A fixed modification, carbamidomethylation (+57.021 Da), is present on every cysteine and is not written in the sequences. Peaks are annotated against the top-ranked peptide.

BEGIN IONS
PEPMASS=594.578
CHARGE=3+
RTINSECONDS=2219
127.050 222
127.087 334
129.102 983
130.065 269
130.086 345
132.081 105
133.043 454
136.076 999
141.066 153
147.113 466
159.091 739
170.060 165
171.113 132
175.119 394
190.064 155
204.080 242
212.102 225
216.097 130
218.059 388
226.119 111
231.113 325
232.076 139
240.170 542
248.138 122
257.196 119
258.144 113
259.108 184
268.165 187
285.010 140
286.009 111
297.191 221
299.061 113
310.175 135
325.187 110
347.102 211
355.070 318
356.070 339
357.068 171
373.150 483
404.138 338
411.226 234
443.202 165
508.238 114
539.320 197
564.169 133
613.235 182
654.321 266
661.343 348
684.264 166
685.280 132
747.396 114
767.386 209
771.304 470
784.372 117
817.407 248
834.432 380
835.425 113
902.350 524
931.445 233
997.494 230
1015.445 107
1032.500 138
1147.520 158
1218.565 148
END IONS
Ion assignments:
147.113 y1
310.175 y2
411.226 y3
539.320 y4
817.407 y6
931.445 y7
1032.500 y8
1147.520 y9
1218.565 y10
218.059 b2
404.138 b3
564.169 b4
129.102 y1-H2O
130.086 y1-NH3
508.238 y8-NH3 2+
133.043 a1
190.064 a2
347.102 int(CAD)
136.076 imm Y
159.091 imm W
Top hit: CGWCADTNYDKTYK - 0.99
PTMs: only the fixed ones
Elemental formula: C76H108N20O26S2
Calculated monoisotopic mass: 1780.7185 Da
Matched intensity: 41%
Backbone bonds with an ion: 11 of 13
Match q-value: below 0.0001
From protein: PSI domain-containing protein (DPMN_036767, A0A9D4MA14)
Position in protein: 101-114
Taxon: Dreissena polymorpha
Observed mass: 1780.712 Da

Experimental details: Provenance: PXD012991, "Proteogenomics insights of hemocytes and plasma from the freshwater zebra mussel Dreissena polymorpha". Source organism: Dreissena polymorpha. Proteins run briefly into SDS-PAGE, excised as a single band, trypsin digested; peptides analysed by LC-MS/MS on a Q Exactive HF. Proteins were subjected to digestion with trypsin.